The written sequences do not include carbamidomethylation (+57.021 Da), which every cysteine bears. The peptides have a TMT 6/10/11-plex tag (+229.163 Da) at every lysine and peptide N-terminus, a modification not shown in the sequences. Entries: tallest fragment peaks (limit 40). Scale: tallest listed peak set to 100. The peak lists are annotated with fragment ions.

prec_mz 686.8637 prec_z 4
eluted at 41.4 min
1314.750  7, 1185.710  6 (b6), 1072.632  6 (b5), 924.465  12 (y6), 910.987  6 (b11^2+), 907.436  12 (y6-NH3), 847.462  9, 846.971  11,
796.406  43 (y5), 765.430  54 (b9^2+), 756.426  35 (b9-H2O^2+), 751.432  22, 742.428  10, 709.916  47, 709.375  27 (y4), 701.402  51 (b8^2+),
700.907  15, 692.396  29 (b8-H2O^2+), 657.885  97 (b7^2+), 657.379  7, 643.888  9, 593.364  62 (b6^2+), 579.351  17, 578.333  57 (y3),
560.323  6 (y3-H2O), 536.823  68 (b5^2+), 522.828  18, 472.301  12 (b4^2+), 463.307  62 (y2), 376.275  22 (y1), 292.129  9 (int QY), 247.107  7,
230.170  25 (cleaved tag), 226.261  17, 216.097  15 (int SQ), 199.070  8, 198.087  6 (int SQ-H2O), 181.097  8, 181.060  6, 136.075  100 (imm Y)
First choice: KINEELESQYQQSMDSK
How sure: firm, 99%
Formula: C109[13C]12H197N26[15N]3O40S
Intensity explained: 79%
Backbone bonds with an ion: 12 of 16
Protein match: Small acidic protein (SMAP, O00193)
Protein positions: 75-91
Protein's organism: Homo sapiens
Precursor neutral mass: 2743.426 Da
Order not fixed by the main ion series: K1-E4, Y10-Q11

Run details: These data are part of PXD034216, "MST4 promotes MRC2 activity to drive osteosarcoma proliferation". The sample is from Homo sapiens. Experimental condition: strain: SaOS-2; material: osteosarcoma cells; tmt mix: MST4 overexpression and empty vector control, three replicates each. Proteins were cut into peptides with trypsin. Instrument used: Orbitrap Fusion. Fragmentation used: HCD.